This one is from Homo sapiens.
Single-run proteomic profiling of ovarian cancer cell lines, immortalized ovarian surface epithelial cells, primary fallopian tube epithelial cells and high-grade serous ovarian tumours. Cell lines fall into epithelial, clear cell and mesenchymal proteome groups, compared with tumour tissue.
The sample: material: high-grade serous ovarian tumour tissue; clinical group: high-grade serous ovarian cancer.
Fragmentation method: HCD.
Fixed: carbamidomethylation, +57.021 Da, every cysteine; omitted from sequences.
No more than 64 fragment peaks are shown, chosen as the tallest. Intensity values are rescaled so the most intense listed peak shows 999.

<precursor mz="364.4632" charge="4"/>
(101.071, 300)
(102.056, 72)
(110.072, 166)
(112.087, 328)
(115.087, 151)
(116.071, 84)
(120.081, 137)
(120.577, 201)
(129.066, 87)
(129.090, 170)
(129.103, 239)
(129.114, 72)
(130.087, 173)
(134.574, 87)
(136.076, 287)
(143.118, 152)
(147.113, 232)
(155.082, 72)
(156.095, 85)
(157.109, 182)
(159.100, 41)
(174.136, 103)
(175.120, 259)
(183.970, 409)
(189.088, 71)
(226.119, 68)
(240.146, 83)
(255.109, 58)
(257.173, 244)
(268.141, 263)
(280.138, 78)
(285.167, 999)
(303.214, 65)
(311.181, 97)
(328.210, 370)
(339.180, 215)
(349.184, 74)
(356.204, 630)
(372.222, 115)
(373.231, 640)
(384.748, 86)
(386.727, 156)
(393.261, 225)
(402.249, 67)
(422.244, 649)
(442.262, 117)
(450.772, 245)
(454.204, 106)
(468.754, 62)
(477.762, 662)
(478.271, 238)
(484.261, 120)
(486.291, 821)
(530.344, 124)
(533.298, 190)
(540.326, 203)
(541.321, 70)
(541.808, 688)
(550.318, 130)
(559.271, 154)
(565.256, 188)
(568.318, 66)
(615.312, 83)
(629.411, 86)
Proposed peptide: RQAQADRVNLRK
Posterior probability: 99%
Modifications: none | Elemental formula: C59H107N25O18 | Error: +0.8 ppm | Bond coverage: 9 of 11 | Observed mass: 1453.824 Da | Order not fixed by the main ion series: R1-Q2, N9-L10
Peak annotations: [(101.07, "imm Q"), (112.09, "imm R-NH3"), (129.10, "y1-H2O"), (129.11, "a1"), (130.09, "y1-NH3"), (134.57, "b2-NH3++"), (147.11, "y1"), (257.17, "a2"), (268.14, "b2-NH3"), (285.17, "b2"), (303.21, "y2"), (328.21, "a3"), (339.18, "b3-NH3"), (356.20, "b3"), (384.75, "y6-NH3++"), (393.26, "y6++"), (442.26, "y7-NH3++"), (450.77, "y7++"), (484.26, "b4"), (486.29, "y8++"), (530.34, "y4"), (541.32, "y9-H2O++"), (541.81, "y9-NH3++"), (550.32, "y9++"), (629.41, "y5")]